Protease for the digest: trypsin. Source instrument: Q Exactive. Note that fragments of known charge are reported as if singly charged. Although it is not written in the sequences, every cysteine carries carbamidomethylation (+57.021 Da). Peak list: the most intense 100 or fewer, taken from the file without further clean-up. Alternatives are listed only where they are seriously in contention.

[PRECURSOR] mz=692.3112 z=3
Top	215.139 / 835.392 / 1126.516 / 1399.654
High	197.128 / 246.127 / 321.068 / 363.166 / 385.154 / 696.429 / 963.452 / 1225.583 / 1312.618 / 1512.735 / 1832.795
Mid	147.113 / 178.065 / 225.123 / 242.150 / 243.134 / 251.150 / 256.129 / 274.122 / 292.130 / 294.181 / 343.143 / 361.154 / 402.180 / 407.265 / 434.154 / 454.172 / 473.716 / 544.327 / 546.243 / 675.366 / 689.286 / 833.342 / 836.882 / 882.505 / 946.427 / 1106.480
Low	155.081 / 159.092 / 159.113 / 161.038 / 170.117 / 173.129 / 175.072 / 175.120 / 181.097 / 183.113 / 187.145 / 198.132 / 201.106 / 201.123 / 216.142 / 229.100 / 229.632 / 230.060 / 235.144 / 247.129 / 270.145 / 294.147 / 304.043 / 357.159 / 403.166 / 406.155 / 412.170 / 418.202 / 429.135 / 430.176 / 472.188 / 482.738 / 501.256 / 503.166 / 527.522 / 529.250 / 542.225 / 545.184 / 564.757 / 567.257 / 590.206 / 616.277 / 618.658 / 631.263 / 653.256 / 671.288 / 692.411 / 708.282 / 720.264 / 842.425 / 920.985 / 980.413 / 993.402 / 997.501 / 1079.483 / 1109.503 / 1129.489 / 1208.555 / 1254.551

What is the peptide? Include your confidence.
ELCCISSVYQCMHLFK [very strong]

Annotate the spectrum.
147.113 y1
173.129 internal IS-CO
175.072 internal SS
183.113 internal IS-H2O
201.123 internal IS
215.139 a2
216.142 a2 isotope
225.123 b2-H2O
243.134 b2
246.127 internal LC-CO
247.129 internal LC-CO isotope
251.150 internal HL
274.122 internal LC
292.130 internal YQ
294.181 y2
321.068 internal CC
343.143 internal CIS-H2O
361.154 internal CIS
385.154 b3-H2O
403.166 b3
407.265 y3
418.202 y6^2+
429.135 internal CMH
434.154 internal LCC
473.716 y7-NH3^2+
542.225 internal CMHL
544.327 y4
545.184 b4-H2O
675.366 y5
835.392 y6
836.882 y13^2+
946.427 y7-NH3
963.452 y7
1126.516 y8
1208.555 y9-NH3
1225.583 y9
1312.618 y10
1399.654 y11
1512.735 y12
1832.795 y14